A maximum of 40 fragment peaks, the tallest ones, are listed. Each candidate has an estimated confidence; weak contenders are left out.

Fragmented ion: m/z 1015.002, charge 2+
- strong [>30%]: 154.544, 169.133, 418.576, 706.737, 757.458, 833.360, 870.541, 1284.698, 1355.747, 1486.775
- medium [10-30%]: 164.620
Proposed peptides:
  GC[Carbamidomethyl]EPVMANNWLAVELLGR | 0.90
Mods: carbamidomethylation on C2 | Elemental formula: C88H141N25O26S2 | Share of listed intensity explained: 60% | Cleavages seen: 5 of 17 | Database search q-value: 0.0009 | Protein match: Aspartyl/glutamyl-tRNA(Asn/Gln) amidotransferase subunit B (gatB, B9LA32) | Position in protein: 335-352 | Precursor neutral mass: 2027.989 Da | Stretches of unproven order: G1-V5, N8-W10, A12-R18
Matched peaks:
m/z 757.458: y7
m/z 870.541: y8
m/z 1284.698: y11
m/z 1355.747: y12
m/z 1486.775: y13

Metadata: The biological material was derived from Nautilia sp. PV-1. Cells lysed in Laemmli buffer with sonication and urea, SDS-PAGE gel bands trypsin-digested, peptides desalted on a precolumn and separated on a 75 µm nano column; label-free spectral counting on Q Exactive HF with nanoelectrospray. Sample conditions: strain: PV-1; material: cells; genome: NZ_CP026530. The digest was prepared with trypsin. The mass spectrometer was Q Exactive HF.